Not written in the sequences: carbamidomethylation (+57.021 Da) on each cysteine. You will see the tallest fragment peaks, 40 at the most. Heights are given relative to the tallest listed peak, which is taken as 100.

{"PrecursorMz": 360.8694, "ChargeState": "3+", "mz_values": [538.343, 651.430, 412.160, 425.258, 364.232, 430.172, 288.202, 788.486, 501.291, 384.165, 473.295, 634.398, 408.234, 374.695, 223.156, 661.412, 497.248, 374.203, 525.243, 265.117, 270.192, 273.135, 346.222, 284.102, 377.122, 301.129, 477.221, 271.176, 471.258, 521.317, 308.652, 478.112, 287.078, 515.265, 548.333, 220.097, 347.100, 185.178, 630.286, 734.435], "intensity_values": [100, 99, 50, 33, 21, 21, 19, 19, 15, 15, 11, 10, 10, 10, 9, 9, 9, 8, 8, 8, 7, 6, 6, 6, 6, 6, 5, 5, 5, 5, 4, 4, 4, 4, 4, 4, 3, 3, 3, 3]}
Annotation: 288.202 -> y2, 425.258 -> y3, 538.343 -> y4, 651.430 -> y5, 788.486 -> y6, 430.172 -> b3, 270.192 -> y2-H2O, 271.176 -> y2-NH3, 408.234 -> y3-NH3, 521.317 -> y4-NH3, 634.398 -> y5-NH3, 412.160 -> b3-H2O, 525.243 -> b4-H2O, 265.117 -> a2, 273.135 -> internal YH-CO, 301.129 -> internal YH, 364.232 -> internal HLL, 501.291 -> internal HLLH
Peptide: EYHLLHLR (99%)
Calculated monoisotopic mass: 1079.5876 Da; Precursor mass error: -1.1 ppm; Bonds covered: 5 of 7; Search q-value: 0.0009; Protein match: Immunoglobulin-binding protein 1 (Igbp1, Q61249); Location: 192-199; Organism: Mus musculus; Observed mass: 1079.586 Da; Residues the ladder does not order: E1-Y2, L7-R8

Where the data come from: The sample was obtained from Mus musculus. Conditions of this sample: treatment: proximity-dependent biotinylation of Lima1 interactors; extract: anti-biotin antibody enrichment of biotinylated peptides. The digestion used trypsin. Data were collected on timsTOF Pro. Note that fragments of known charge are reported as if singly charged.